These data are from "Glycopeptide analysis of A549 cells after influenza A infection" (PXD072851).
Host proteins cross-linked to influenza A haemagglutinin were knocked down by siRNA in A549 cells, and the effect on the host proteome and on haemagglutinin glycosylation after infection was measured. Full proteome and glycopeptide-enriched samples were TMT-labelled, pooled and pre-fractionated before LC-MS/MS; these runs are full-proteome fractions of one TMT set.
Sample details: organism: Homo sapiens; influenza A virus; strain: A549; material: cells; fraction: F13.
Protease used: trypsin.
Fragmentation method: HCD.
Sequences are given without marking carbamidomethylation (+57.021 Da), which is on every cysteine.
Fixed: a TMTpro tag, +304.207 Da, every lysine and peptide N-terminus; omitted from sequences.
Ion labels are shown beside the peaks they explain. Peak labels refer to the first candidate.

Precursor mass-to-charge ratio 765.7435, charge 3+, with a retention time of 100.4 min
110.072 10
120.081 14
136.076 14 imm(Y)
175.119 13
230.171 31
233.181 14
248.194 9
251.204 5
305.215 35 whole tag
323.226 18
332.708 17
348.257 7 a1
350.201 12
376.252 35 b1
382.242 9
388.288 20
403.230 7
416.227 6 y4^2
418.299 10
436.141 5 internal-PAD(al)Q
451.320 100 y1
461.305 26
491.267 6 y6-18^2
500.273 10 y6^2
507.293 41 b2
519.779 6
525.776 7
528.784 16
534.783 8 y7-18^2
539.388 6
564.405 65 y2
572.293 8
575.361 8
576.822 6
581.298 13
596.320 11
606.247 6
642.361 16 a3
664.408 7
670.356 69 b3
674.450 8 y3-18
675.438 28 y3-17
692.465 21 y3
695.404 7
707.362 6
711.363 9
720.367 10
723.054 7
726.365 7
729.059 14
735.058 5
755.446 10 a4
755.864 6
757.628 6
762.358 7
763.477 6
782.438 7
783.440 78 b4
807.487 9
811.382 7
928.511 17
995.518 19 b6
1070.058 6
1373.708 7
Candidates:
1) AMYLPDTLSPADQLK plus an aluminium ion in place of three protons (+23.958 Da), site not determined (highly likely)
Protein's organism: Homo sapiens; Precursor neutral mass: 2294.209 Da